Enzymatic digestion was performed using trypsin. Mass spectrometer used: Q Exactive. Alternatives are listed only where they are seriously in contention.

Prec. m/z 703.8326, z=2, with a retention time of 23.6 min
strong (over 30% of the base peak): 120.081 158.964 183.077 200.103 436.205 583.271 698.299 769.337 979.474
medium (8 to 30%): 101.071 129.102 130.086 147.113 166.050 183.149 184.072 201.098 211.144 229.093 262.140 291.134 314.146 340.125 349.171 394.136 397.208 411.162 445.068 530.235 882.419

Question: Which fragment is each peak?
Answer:
m/z 147.113: y(1)
m/z 262.140: y(2)
m/z 349.171: y(3)
m/z 436.205: y(4)
m/z 583.271: y(5)
m/z 698.299: y(6)
m/z 769.337: y(7)
m/z 882.419: y(8)
m/z 979.474: y(9)
m/z 200.103: b(2)
m/z 314.146: b(3)
m/z 129.102: y(1)-H2O
m/z 130.086: y(1)-NH3
m/z 183.077: b(2)-NH3
m/z 411.162: b(4)-NH3
m/z 183.149: internal PL-CO
m/z 201.098: internal NN-CO
m/z 211.144: internal PL
m/z 229.093: internal NN
m/z 397.208: internal PLAD
m/z 101.071: immonium Q
m/z 120.081: immonium F

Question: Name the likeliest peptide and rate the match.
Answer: AQNNPLADFSSDK
Conf.: 0.99
Competing matches: -

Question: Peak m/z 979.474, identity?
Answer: m/z 979.474 = y(9); the last 9 residues (PLADFSSDK), charge 1+.